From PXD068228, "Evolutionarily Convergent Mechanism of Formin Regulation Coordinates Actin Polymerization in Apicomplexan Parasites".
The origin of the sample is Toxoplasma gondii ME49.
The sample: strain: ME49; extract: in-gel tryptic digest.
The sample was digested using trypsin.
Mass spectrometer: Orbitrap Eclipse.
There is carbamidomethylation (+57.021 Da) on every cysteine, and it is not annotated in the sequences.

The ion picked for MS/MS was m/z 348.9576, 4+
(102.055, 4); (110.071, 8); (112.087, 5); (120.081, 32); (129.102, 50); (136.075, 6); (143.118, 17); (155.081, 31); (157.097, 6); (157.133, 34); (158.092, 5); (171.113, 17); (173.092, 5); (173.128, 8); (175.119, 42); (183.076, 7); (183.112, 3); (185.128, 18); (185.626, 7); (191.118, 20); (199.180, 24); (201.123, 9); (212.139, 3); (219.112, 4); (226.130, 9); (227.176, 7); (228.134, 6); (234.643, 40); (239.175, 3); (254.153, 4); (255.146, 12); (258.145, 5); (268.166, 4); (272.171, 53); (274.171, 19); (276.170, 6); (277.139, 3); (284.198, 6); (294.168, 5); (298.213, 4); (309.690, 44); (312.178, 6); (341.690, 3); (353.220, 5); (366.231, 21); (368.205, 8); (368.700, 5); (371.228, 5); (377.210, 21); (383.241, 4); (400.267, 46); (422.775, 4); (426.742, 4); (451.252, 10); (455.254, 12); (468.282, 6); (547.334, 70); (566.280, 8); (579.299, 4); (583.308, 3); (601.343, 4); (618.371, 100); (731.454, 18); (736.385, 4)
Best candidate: VALSIGVAVDHRR (prob. 0.99)
PTMs: none
Precursor mass error: +1.1 ppm
Matched intensity: 27%
Backbone bonds with an ion: 10 of 12
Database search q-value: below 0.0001
From protein: 60S ribosomal protein L13 (RPL13, A0A125YII1)
Location: 231-243
Residues the ladder does not order: V1-A2, H11-R12
Assignments: 175.12 (y1) | 468.28 (y3) | 234.64 (y3^2) | 583.31 (y4) | 341.69 (y5^2) | 377.21 (y6^2) | 426.74 (y7^2) | 455.25 (y8^2) | 171.11 (b2) | 284.20 (b3) | 371.23 (b4) | 158.09 (y1-NH3) | 451.25 (y3-NH3) | 226.13 (y3-NH3^2) | 566.28 (y4-NH3) | 736.39 (y6-NH3) | 368.21 (y6-H2O^2) | 368.70 (y6-NH3^2) | 353.22 (b4-H2O) | 601.34 (b12-NH3^2) | 143.12 (a2) | 228.13 (internal-GVA) | 258.15 (internal-SIG) | 110.07 (Imm-H) | 112.09 (Imm-R-NH3)